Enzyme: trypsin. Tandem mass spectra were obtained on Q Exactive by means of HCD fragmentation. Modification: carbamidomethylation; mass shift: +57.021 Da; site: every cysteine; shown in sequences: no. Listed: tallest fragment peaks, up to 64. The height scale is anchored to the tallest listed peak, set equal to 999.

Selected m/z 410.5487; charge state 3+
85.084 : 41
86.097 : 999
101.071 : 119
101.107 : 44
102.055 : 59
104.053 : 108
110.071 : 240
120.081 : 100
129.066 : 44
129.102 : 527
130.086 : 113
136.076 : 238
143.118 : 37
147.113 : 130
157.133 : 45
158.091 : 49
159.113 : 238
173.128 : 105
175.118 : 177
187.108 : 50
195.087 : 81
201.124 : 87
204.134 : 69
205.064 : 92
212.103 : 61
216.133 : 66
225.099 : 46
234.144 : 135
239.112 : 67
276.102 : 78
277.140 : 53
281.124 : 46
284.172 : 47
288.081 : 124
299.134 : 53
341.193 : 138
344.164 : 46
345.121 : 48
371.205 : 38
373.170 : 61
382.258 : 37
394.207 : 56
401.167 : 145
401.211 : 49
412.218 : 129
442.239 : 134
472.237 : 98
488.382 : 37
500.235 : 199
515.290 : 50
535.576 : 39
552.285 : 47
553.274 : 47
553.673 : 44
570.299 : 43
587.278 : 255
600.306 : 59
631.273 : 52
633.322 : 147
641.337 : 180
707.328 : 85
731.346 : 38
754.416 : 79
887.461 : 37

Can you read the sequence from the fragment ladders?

A precursor at m/z 410.5487 with charge 3+ means a neutral mass of 1228.624 Da.

y series | from C-terminus | start H2O + H+ (19.018):
y1 147.113: +128.095 = K
y2 204.134: +57.021 = G
y3 341.193: +137.059 = H
y4 442.239: +101.046 = T
y5 570.299: +128.060 = Q
y6 641.337: +71.038 = A
y7 754.416: +113.079 = L/I
Step from the final y ion to the whole peptide (MH+): 475.22 = a gap (residues unknown)

From a start of one proton (1.007), the b ions read from the N-terminal end:
b2 205.064: +204.057 = a gap consistent with G + M(+15.99)
b3 276.102: +71.038 = A

Across the two ladders, b 276.102 to the complement of y 754.416: 200.12 = a gap consistent with L/I + S, or T + V

Reading, N- to C-terminus: (204.057 Da)A(200.12 Da)LAQTHGK (unresolved stretches are given as masses). Each L may be isoleucine.

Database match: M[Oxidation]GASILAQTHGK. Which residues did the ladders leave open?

Gap 204.057 -> M[Oxidation]G (204.057)
Gap 200.12 -> SI (200.116)
Whole peptide: calculated 1228.623 Da, measured 1228.624.

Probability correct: 0.99
Interpreted peaks: imm. L/I 86.10 | y1-H2O 129.10 | imm. H 110.07 | y6 641.34 | y3 341.19 | y4 442.24 | y1 147.11 | b5-CH4SO 412.22 | imm. Q 101.07 | y1-NH3 130.09 | imm. M 104.05 | b2 205.06 | y7 754.42 | b3 276.10 | y2 204.13 | b3-CH4SO 212.10 | y5-NH3(2+) 277.14 | b4-CH4SO 299.13 | y2-NH3 187.11 | b4-H2O 345.12 | y5-H2O 552.29 | y5-NH3 553.27 | imm. K 101.11 | y5 570.30